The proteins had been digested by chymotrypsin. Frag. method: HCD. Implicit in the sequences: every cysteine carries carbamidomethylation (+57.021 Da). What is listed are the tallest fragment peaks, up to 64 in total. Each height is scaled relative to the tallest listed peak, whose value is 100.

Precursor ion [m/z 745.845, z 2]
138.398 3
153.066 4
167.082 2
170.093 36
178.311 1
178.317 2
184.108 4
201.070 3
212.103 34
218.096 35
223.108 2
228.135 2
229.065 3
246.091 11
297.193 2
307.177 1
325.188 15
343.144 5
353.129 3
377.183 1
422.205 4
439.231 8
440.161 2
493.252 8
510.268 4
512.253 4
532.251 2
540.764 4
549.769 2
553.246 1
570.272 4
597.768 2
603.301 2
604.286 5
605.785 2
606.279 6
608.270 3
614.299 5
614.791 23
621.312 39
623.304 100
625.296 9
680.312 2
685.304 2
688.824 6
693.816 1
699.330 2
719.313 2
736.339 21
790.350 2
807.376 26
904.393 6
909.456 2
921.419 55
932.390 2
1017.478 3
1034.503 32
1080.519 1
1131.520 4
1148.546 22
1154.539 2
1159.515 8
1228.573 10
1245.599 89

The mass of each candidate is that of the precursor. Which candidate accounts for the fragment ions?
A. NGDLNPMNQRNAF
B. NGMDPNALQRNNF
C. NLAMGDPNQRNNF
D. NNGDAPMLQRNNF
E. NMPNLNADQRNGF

E: NMPNLNADQRNGF. The b and y ions that match come to 1 for A, 2 for B, 3 for C, 3 for D and 15 for E.

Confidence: 99%
Peak assignments:
| m/z | ion |
|---|---|
| 184.11 | int. PN-28 |
| 212.10 | int. PN |
| 218.10 | a_2 |
| 223.11 | y_2 |
| 228.14 | int. NL |
| 229.07 | b_2-17 |
| 246.09 | b_2 |
| 325.19 | int. PNL |
| 343.14 | b_3 |
| 439.23 | int. PNLN |
| 440.16 | b_4-17 |
| 493.25 | y_4 |
| 510.27 | int. PNLNA |
| 553.25 | b_5-17 |
| 570.27 | b_5 |
| 604.29 | y_5-17 |
| 614.30 | y_11-18^2 |
| 614.79 | y_11-17^2 |
| 621.31 | y_5 |
| 623.30 | y_11^2 |
| 625.30 | int. PNLNAD |
| 680.31 | y_12-17^2 |
| 688.82 | y_12^2 |
| 719.31 | y_6-17 |
| 736.34 | y_6 |
| 790.35 | y_7-17 |
| 807.38 | y_7 |
| 904.39 | y_8-17 |
| 921.42 | y_8 |
| 1017.48 | y_9-17 |
| 1034.50 | y_9 |
| 1131.52 | y_10-17 |
| 1148.55 | y_10 |
| 1154.54 | b_10 |
| 1228.57 | y_11-17 |
| 1245.60 | y_11 |